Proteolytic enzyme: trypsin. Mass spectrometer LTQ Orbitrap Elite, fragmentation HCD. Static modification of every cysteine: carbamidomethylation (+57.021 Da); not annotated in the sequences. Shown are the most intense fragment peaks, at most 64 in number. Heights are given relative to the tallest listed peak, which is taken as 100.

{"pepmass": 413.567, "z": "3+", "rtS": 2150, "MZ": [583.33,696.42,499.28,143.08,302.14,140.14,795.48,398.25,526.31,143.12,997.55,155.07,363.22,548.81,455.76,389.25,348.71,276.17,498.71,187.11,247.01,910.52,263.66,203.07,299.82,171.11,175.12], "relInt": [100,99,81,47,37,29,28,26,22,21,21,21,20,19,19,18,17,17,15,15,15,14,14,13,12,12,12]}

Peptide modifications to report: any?
No modification to report.

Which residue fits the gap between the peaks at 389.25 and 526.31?
With a residue mass of 137.06, histidine (H) matches the gap of 137.06.

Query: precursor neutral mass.
The m/z less the proton mass (1.00728), all multiplied by 3, is 1237.679 Da.

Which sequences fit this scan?
AAVSDVLGHLTR
Confidence: high, 99%

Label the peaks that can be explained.
y(1) 175.12
y(2) 276.17
y(3) 389.25
y(4) 526.31
y(4)^2 263.66
y(5) 583.33
y(6) 696.42
y(6)^2 348.71
y(7) 795.48
y(7)^2 398.25
y(8) 910.52
y(8)^2 455.76
y(9) 997.55
y(9)^2 499.28
y(10)^2 548.81
b(2) 143.08
AV-CO internal 143.12
AV internal 171.11
VS internal 187.11
SD internal 203.07
VSD internal 302.14

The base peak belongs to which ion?
m/z 583.33 is y(5): the last 5 residues (GHLTR), charge 1+.